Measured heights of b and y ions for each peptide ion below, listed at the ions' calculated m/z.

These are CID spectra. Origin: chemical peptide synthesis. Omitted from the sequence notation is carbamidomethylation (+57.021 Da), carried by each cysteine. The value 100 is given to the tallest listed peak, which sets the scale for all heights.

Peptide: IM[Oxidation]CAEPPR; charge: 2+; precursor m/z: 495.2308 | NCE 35
175.119 3 y1
261.127 25 b2
272.172 3 y2
365.171 2 y6^2+
369.224 100 y3
421.157 12 b3
438.689 30 y7^2+
569.304 18 y5
621.237 51 b5
729.335 98 y6
876.370 2 y7

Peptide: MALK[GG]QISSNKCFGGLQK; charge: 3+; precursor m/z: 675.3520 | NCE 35
203.085 3 b2
275.171 2 y2
279.657 1 b4^2+
316.169 6 b3
343.686 2 b5^2+
388.255 1 y3
400.228 2 b6^2+
405.202 3 y7^2+
443.744 3 b7^2+
445.277 4 y4
469.250 7 y8^2+
487.260 3 b8^2+
502.298 13 y5
526.271 8 y9^2+
544.282 4 b9^2+
558.307 14 b4
569.787 16 y10^2+
608.329 86 b10^2+
613.303 42 y11^2+
649.367 15 y6
686.365 8 b5
688.345 5 b11^2+
733.875 26 y13^2+
761.879 8 b12^2+
790.390 3 b13^2+
799.449 12 b6
809.397 21 y7
818.900 4 b14^2+
854.944 70 y14^2+
875.442 9 b15^2+
886.482 8 b7
911.486 100 y15^2+
937.492 7 y8
939.472 8 b16^2+
947.004 32 y16^2+
973.514 4 b8
1051.535 2 y9
1087.556 2 b9
1138.567 2 y10
1225.599 2 y11
1338.683 1 y12

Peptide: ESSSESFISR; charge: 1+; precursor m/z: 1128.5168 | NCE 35
375.235 2 y3
520.189 3 b5
522.303 7 y4
607.221 2 b6
609.336 86 y5
738.378 8 y6
754.289 4 b7
825.410 9 y7
867.373 3 b8
912.442 13 y8
954.405 1 b9
999.474 100 y9

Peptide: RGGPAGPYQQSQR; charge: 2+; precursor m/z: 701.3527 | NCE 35
248.635 2 b6^2+
303.178 16 y2
378.693 10 b8^2+
390.210 14 y3
439.241 23 b5
442.722 8 b9^2+
453.725 12 y7^2+
482.236 10 y8^2+
496.263 58 b6
506.752 8 b10^2+
518.268 22 y4
550.268 26 b11^2+
566.281 5 y10^2+
593.315 11 b7
594.791 5 y11^2+
614.297 5 b12^2+
623.302 4 y12^2+
646.327 25 y5
756.379 76 b8
809.390 2 y6
884.437 100 b9
906.443 60 y7
963.464 34 y8
1012.496 80 b10
1099.528 38 b11
1131.554 7 y10
1227.587 67 b12
1245.597 21 y12

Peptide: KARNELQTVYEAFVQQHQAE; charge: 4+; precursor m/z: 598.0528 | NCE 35
370.670 3 y6^2+
420.204 4 y7^2+
420.738 1 b7^2+
468.581 4 b12^3+
484.215 4 y4
493.738 2 y8^2+
517.604 6 b13^3+
520.796 2 b9^2+
550.626 12 b14^3+
612.274 5 y5
635.999 3 b16^3+
666.849 6 b11^2+
681.685 2 b17^3+
702.367 30 b12^2+
724.371 22 b18^3+
724.844 11 y12^2+
740.332 12 y6
748.050 100 b19^3+
775.902 56 b13^2+
825.436 12 b14^2+
839.401 4 y7
840.469 3 b7
889.465 2 b15^2+

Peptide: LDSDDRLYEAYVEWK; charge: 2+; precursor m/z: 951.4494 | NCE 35
316.150 2 b3
333.192 15 y2
462.235 5 y3
546.204 1 b5
561.303 6 y4
589.770 2 b10^2+
671.302 3 b11^2+
678.851 16 y10^2+
702.305 3 b6
720.836 2 b12^2+
724.366 6 y5
736.364 43 y11^2+
785.357 4 b13^2+
793.878 1 y12^2+
795.404 11 y6
815.389 4 b7
837.394 100 y13^2+
878.397 4 b14^2+
894.907 7 y14^2+
924.446 8 y7
978.453 5 b8
1087.510 2 y8
1107.495 13 b9
1178.532 11 b10
1200.594 3 y9
1341.596 21 b11
1356.695 3 y10
1440.664 18 b12
1569.707 42 b13
1755.786 7 b14